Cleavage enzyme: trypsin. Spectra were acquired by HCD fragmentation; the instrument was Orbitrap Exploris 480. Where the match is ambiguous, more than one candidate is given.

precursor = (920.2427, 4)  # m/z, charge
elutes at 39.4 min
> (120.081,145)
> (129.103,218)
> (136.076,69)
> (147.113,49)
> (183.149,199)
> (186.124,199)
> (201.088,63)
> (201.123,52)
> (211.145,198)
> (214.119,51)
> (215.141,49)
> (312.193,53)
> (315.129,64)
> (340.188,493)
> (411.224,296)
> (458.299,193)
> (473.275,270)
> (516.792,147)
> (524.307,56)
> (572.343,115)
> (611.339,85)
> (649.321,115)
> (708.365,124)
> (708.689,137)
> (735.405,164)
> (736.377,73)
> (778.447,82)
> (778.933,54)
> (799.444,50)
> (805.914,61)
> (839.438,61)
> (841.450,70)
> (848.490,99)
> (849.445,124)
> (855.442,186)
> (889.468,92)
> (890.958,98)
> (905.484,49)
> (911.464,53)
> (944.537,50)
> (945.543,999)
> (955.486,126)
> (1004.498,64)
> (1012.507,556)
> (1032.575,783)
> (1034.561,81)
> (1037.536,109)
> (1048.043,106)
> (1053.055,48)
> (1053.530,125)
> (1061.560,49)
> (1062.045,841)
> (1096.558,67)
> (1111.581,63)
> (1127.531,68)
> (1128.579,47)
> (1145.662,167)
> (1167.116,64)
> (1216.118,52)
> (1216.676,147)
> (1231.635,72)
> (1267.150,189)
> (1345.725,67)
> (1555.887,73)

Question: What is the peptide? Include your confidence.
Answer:
* YEDKISLYDAKGNLVAENVPLEAISPLYNPTIK	almost certain, 99%

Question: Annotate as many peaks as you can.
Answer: 945.54 y8+; 1062.05 b19++; 1032.58 y9+; 1012.51 b8+; 340.19 internal-PLE; 411.22 internal-PLEA; 473.28 y8++; 129.10 y1-H2O+; 186.12 internal-KG; 183.15 internal-PL-CO; 211.15 internal-PL; 458.30 y4+; 1267.15 b23++; 855.44 b15++; 1145.66 y10+; 735.41 y6+; 516.79 y9++; 955.49 b17++; 1053.53 b19-NH3++; 849.45 b7+; 708.37 b19+++; 649.32 b5+; 572.34 y5+; 848.49 y7+; 890.96 b16++; 611.34 internal-PLEAIS; 778.45 y14++; 1034.56 y19++; 1555.89 y14+; 1231.64 b22++; 136.08 imm. Y; 1127.53 b9+; 1345.73 y12+; 315.13 internal-AEN; 1167.12 b21++; 201.09 internal-AE; 805.91 b14++; 524.31 internal-PLEAI; 312.19 internal-PTI; 201.12 internal-IS; 214.12 internal-NV; 215.14 internal-TI; 147.11 y1+

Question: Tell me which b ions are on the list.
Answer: b5, b7, b8, b9, b14, b15, b16, b17, b19, b21, b22 and b23.